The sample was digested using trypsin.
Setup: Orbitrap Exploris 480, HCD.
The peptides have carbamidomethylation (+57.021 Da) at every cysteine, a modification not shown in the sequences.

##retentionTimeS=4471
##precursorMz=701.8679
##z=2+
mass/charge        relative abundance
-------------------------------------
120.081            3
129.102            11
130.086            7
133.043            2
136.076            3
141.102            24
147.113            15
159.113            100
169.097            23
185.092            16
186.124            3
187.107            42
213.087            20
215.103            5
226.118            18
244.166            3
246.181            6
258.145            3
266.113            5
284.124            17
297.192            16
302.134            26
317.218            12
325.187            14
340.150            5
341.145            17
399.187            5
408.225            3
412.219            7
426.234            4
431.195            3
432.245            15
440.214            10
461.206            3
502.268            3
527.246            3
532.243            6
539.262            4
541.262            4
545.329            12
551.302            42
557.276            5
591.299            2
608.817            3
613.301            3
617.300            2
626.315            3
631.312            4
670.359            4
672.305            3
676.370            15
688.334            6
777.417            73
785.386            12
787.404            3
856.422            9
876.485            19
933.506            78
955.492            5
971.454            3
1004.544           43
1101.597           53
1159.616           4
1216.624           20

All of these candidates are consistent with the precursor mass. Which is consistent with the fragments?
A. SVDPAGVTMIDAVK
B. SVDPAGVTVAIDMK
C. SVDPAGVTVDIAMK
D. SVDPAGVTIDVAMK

Candidate A. For the b and y ions, the match counts are 19 for A, 15 for B, 15 for C and 16 for D.

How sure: 99%
Peak identities: 129.10 y1-18, 130.09 y1-17, 147.11 y1, 159.11 a2, 169.10 b2-18, 185.09 int(DP-28), 187.11 b2, 213.09 int(DP), 215.10 int(VD), 226.12 int(PAG), 246.18 y2, 258.15 int(GVT), 284.12 b3-18, 302.13 b3, 317.22 y3, 325.19 int(PAGV), 341.15 int(DPAG), 399.19 b4, 426.23 int(PAGVT), 431.20 int(MIDA), 432.25 y4, 461.21 int(TMID), 527.25 b6, 545.33 y5, 551.30 y11^2, 557.28 int(PAGVTM), 608.82 y12^2, 626.32 b7, 676.37 y6, 777.42 y7, 876.49 y8, 933.51 y9, 1004.54 y10, 1101.60 y11, 1216.62 y12